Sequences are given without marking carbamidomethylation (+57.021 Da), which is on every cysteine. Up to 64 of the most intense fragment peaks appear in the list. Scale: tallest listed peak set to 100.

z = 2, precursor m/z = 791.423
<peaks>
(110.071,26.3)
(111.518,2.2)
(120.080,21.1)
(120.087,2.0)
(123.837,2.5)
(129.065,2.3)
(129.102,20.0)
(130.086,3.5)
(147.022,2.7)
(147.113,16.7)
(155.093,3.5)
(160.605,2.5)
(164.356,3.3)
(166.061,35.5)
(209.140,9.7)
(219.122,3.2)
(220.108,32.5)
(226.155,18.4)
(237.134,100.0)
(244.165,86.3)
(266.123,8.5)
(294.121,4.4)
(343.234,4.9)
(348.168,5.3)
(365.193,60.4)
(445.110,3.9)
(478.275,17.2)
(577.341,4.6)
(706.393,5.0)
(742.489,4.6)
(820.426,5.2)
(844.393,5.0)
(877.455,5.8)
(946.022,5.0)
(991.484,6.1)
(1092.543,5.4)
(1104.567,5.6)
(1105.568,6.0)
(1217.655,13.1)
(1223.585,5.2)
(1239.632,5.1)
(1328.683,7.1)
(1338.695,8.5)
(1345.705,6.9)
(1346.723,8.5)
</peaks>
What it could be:
1. VHQILDNANSFVPK (secure)
PTMs: none; Intensity explained: 78%; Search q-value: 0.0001; Protein: Methionine--tRNA ligase (metG, P56127); Protein positions: 392-405; Residues whose order the peaks leave open: V1-H2, A8-N9
What each peak is:
<peaks>
(110.071,26.3) <immonium H>
(111.518,2.2) <unassigned>
(120.080,21.1) <immonium F>
(120.087,2.0) <unassigned>
(123.837,2.5) <unassigned>
(129.065,2.3) <unassigned>
(129.102,20.0) <y1-H2O>
(130.086,3.5) <y1-NH3>
(147.022,2.7) <unassigned>
(147.113,16.7) <y1>
(155.093,3.5) <unassigned>
(160.605,2.5) <unassigned>
(164.356,3.3) <unassigned>
(166.061,35.5) <unassigned>
(209.140,9.7) <a2>
(219.122,3.2) <b2-H2O>
(220.108,32.5) <unassigned>
(226.155,18.4) <y2-H2O>
(237.134,100.0) <b2>
(244.165,86.3) <y2>
(266.123,8.5) <int. HQ>
(294.121,4.4) <unassigned>
(343.234,4.9) <y3>
(348.168,5.3) <b3-NH3>
(365.193,60.4) <b3>
(445.110,3.9) <unassigned>
(478.275,17.2) <b4>
(577.341,4.6) <y5>
(706.393,5.0) <b6>
(742.489,4.6) <unassigned>
(820.426,5.2) <b7>
(844.393,5.0) <unassigned>
(877.455,5.8) <unassigned>
(946.022,5.0) <unassigned>
(991.484,6.1) <y9>
(1092.543,5.4) <b10>
(1104.567,5.6) <y10>
(1105.568,6.0) <y10 M+1>
(1217.655,13.1) <y11>
(1223.585,5.2) <unassigned>
(1239.632,5.1) <unassigned>
(1328.683,7.1) <y12-NH3>
(1338.695,8.5) <b12>
(1345.705,6.9) <y12>
(1346.723,8.5) <unassigned>
</peaks>

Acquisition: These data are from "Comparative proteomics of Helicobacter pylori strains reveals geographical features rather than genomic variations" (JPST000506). The study profiles the whole proteomes of 7 Helicobacter pylori strains by LC-MS/MS. It searches the data against a non-redundant tryptic peptide database built from 52 sequenced H. pylori genomes, so that strains without a sequenced genome can also be analysed. Strains are clustered by proteome profile and compared with genome-based clustering, and phosphorylation sites are identified. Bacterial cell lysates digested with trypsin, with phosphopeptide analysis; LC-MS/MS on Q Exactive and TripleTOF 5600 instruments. Experimental condition: organism: Helicobacter pylori. The proteins had been digested by trypsin.